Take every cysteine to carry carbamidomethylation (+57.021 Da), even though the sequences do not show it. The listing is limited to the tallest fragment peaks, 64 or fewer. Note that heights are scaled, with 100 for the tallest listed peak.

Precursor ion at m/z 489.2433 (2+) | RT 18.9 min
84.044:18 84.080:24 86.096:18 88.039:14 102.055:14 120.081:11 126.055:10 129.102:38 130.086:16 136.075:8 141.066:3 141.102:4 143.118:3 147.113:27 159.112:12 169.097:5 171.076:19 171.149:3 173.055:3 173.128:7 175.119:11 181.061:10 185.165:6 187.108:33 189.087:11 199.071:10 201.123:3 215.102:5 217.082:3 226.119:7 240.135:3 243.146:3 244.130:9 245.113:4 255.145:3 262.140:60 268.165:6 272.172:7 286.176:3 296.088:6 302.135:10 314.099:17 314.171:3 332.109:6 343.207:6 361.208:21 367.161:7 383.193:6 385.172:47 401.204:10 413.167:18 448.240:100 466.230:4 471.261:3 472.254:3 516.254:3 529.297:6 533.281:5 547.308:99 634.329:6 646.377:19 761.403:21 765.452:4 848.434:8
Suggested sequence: ESDVVSVDK
Estimated confidence: near certain, 99%
Mods: none
Chemical formula: C40H68N10O18
Monoisotopic mass: 976.4713 Da
Error: +0.8 ppm
Intensity explained: 73%
Cleavages seen: 8 of 8
Measured neutral mass: 976.472 Da
Matched peaks:
84.044 18 imm(E-H2O)
84.080 24 imm(K-NH3)
86.096 18 none
88.039 14 imm(D)
102.055 14 a1
120.081 11 none
126.055 10 none
129.102 38 y1-H2O
130.086 16 y1-NH3
136.075 8 none
141.066 3 none
141.102 4 none
143.118 3 none
147.113 27 y1
159.112 12 internal VS-CO
169.097 5 internal VS-H2O
171.076 19 none
171.149 3 none
173.055 3 none
173.128 7 none
175.119 11 none
181.061 10 none
185.165 6 none
187.108 33 internal VS
189.087 11 a2
199.071 10 b2-H2O
201.123 3 none
215.102 5 internal DV
217.082 3 b2
226.119 7 none
240.135 3 none
243.146 3 none
244.130 9 y2-H2O
245.113 4 y2-NH3
255.145 3 none
262.140 60 y2
268.165 6 internal VVS-H2O
272.172 7 none
286.176 3 internal VVS
296.088 6 none
302.135 10 internal SDV
314.099 17 b3-H2O
314.171 3 internal DVV
332.109 6 b3
343.207 6 none
361.208 21 y3
367.161 7 none
383.193 6 none
385.172 47 none
401.204 10 internal SDVV
413.167 18 b4-H2O
448.240 100 y4
466.230 4 none
471.261 3 none
472.254 3 none
516.254 3 none
529.297 6 y5-H2O
533.281 5 none
547.308 99 y5
634.329 6 none
646.377 19 y6
761.403 21 y7
765.452 4 none
848.434 8 y8

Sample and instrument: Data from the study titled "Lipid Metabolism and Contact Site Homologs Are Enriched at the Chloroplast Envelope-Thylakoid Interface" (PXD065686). Sample origin: Lathyrus oleraceus. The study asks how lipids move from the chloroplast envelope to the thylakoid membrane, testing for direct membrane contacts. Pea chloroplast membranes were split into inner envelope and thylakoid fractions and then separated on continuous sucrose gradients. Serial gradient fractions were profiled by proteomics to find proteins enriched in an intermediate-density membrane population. The digesting enzyme was trypsin. The spectra were recorded on Orbitrap Eclipse.